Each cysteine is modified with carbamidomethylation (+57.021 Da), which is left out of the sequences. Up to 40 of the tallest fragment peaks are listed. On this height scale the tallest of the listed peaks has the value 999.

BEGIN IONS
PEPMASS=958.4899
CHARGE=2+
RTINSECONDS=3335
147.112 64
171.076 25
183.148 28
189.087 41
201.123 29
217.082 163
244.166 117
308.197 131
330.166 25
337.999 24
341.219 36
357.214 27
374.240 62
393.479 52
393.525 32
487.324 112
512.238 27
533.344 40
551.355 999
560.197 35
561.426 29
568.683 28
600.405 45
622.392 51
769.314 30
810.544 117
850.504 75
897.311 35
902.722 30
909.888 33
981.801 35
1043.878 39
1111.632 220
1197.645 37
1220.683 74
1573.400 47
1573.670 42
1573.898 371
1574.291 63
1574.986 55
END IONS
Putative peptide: SELSTNSSM[Oxidation]LDLAPPLPK
Probability correct: 90%
Modified residues: oxidation on M9 | Elemental formula: C82H138N20O30S | Precursor mass error: +2.3 ppm | Cleavages seen: 8 of 17 | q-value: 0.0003 | Organism: Schistosoma mansoni | Neutral mass: 1914.965 Da
Peak labels:
147.112 y(1)+
244.166 y(2)+
551.355 y(5)+
622.392 y(6)+
850.504 y(8)+
1197.645 y(11)+
217.082 b(2)+
330.166 b(3)+
1220.683 y(12)-CH4SO+
189.087 a(2)+
201.123 internal LS
308.197 internal PPL

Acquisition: Sample species: Schistosoma mansoni. Recorded for this sample: material: esophageal fragment; time: adult, 45 days after mouse infection. Peptides were generated by digestion with trypsin.